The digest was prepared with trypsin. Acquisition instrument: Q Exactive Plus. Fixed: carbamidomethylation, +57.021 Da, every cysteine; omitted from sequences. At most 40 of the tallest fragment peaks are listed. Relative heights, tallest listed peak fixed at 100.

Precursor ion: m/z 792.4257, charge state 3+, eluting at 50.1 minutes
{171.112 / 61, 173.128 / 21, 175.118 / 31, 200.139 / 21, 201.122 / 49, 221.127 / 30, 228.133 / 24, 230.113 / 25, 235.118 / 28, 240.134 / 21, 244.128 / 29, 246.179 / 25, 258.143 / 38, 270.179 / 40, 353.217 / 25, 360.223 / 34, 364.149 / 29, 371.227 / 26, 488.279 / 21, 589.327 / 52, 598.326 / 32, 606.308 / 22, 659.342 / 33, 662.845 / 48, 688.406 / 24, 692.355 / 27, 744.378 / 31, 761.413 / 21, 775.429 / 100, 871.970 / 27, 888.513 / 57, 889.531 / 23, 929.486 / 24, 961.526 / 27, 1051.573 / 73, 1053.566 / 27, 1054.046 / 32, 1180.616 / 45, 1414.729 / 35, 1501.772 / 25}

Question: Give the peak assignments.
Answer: y7 775.43 | y9 1051.57 | b2 171.11 | y8 888.51 | y5 589.33 | internal VT 201.12 | b12++ 662.85 | y10 1180.62 | b3 270.18 | internal GVT 258.14 | y12 1414.73 | y3 360.22 | y11++ 659.34 | b11++ 598.33 | b13++ 744.38 | internal DK 244.13 | internal TFD 364.15 | internal PH 235.12 | y15++ 871.97 | b9 961.53 | b4 371.23 | b4-H2O 353.22 | y13 1501.77 | internal TQ 230.11 | y2 246.18 | y16++ 929.49 | y4 488.28 | b7 761.41 | internal VT-CO 173.13 | internal GVT-H2O 240.13

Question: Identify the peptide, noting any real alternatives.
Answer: LGVTFDKISPHEYLSVTQNVK (prob. 99%)

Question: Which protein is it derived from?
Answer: Uncharacterized protein (PTTT1_LOCUS32895, A0A8J9X8U2), residues 110 to 130.

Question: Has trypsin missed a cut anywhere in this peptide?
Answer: 1 missed: after K7.

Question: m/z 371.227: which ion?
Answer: The ion b4 gives the peak at m/z 371.227; it corresponds to the first 4 residues (LGVT), charge 1+.